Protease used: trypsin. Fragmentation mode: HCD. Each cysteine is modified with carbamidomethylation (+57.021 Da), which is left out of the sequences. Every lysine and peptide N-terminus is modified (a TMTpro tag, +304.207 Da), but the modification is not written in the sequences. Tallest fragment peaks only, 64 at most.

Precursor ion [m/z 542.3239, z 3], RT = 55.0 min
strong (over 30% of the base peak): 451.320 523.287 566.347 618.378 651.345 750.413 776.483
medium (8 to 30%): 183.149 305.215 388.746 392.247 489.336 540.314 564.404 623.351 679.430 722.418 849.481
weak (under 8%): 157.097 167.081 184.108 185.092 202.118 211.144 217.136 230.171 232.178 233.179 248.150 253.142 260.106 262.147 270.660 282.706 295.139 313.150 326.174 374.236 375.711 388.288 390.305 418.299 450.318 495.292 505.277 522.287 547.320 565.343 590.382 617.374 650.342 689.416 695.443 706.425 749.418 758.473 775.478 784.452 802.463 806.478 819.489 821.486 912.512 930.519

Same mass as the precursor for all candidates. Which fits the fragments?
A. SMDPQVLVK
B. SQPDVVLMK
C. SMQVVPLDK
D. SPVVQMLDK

SMQVVPLDK, listed as C. Matched fragment ions of the b and y series: 4 for A, 5 for B, 10 for C and 5 for D.

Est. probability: 99%
Fragment annotation: 183.15 = PL-CO internal | 211.14 = PL internal | 260.11 = MQ internal | 305.22 = tag ion | 388.75 = y4++ | 392.25 = b1 | 451.32 = y1 | 495.29 = a2 | 505.28 = b2-H2O | 523.29 = b2 | 566.35 = y2 | 623.35 = a3 | 651.35 = b3 | 679.43 = y3 | 722.42 = a4 | 750.41 = b4 | 758.47 = y4-H2O | 776.48 = y4 | 821.49 = a5 | 849.48 = b5